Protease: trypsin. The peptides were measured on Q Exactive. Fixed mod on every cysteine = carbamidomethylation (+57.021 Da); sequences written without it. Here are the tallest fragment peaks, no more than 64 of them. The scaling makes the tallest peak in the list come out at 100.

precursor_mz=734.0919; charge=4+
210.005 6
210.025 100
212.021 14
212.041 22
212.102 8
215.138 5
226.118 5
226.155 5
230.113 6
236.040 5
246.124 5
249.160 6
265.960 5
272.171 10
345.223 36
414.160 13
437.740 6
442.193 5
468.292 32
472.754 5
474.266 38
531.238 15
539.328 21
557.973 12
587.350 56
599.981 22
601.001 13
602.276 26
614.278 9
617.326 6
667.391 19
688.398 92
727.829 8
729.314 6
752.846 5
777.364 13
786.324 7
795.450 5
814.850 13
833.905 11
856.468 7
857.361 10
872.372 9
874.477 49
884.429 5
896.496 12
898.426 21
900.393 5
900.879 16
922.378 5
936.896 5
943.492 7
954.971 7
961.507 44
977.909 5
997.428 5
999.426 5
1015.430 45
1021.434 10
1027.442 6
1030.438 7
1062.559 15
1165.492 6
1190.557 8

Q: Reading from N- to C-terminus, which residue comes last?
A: Arginine (R)

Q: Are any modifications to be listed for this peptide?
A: Yes: deamidation on N17.

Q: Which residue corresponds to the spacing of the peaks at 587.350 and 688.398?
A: The peaks are 101.048 apart, matching threonine (T) with residue mass 101.048.

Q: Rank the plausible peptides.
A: AKESDAPNSDPKDSGEN(deam)GATSWTLEGLR
ID confidence: highly likely
Other contenders: -

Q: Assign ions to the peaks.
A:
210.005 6 none
210.025 100 none
212.021 14 none
212.041 22 none
212.102 8 internal PN
215.138 5 internal TL
226.118 5 none
226.155 5 internal PK
230.113 6 internal GAT
236.040 5 none
246.124 5 none
249.160 6 none
265.960 5 none
272.171 10 none
345.223 36 y3
414.160 13 internal PNSD
437.740 6 y7++
442.193 5 b9-NH3++
468.292 32 none
472.754 5 none
474.266 38 y4
531.238 15 b5
539.328 21 none
557.973 12 none
587.350 56 y5
599.981 22 none
601.001 13 none
602.276 26 b6
614.278 9 internal PKDSGE
617.326 6 none
667.391 19 none
688.398 92 y6
727.829 8 none
729.314 6 none
752.846 5 none
777.364 13 none
786.324 7 none
795.450 5 none
814.850 13 b16++
833.905 11 none
856.468 7 y7-H2O
857.361 10 none
872.372 9 b17++
874.477 49 y7
884.429 5 none
896.496 12 none
898.426 21 none
900.393 5 b9
900.879 16 b18++
922.378 5 none
936.896 5 none
943.492 7 y8-H2O
954.971 7 none
961.507 44 y8
977.909 5 b20-H2O++
997.428 5 b10-H2O
999.426 5 none
1015.430 45 b10
1021.434 10 b21-H2O++
1027.442 6 none
1030.438 7 b21++
1062.559 15 y9
1165.492 6 b23-NH3++
1190.557 8 none

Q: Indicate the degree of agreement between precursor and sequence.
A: Theory gives m/z 734.0903; the error is then +2.1 ppm.

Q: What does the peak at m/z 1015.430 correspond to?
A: The identity of the m/z 1015.430 peak is b10: the first 10 residues (AKESDAPNSD), charge 1+.

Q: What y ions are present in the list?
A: y3, y4, y5, y6, y7, y8 and y9.